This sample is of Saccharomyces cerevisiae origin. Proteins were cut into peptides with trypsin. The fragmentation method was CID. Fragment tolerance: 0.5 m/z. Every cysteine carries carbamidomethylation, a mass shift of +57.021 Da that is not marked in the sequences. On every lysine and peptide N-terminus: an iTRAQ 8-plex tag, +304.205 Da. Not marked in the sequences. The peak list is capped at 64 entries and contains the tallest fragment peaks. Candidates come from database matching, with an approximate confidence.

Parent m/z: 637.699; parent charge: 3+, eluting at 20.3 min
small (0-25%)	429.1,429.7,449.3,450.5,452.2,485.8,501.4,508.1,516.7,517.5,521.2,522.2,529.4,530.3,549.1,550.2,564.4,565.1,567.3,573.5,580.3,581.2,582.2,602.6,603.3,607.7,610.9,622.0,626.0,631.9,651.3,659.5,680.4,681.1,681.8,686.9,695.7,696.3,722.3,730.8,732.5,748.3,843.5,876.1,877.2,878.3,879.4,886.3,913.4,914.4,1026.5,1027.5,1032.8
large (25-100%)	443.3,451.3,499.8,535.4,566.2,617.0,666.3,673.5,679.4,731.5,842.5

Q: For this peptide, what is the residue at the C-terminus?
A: Lysine (K).

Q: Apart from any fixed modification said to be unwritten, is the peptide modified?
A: The answer is no.

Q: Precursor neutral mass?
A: 1910.075 Da. Working: subtract the proton mass 1.00728 from the m/z, then multiply by 3.

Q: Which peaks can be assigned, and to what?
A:
451.3: y1 +K
566.2: y2 +D
679.4: y3 +L
842.5: y4 +Y
913.4: y5 +A
1026.5: y6 +L
610.9: y8++ +GH
695.7: y10++ +LG
521.2: b2 +TD
748.3: b5 +LGG
443.3: b6++ +H
499.8: b7++ +L
535.4: b8++ +A
617.0: b9++ +Y
673.5: b10++ +L
730.8: b11++ +D
631.9: parent-H2O+++
452.2: y1 13C
522.2: b2 13C
567.3: y2 13C
680.4: y3 13C
843.5: y4 13C
914.4: y5 13C

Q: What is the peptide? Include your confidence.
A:
* TDLGGHLAYLDK 0.99

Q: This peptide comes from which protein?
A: Medium-chain fatty acid ethyl ester synthase/esterase 2 (EHT1, P38295), residues 418 to 429.

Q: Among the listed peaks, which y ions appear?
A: y1, y2, y3, y4, y5, y6, y8 and y10.

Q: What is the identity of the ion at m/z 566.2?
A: That's y2 at m/z 566.2, in other words the last 2 residues (DK), charge 1+.

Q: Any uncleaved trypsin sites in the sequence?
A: No, none.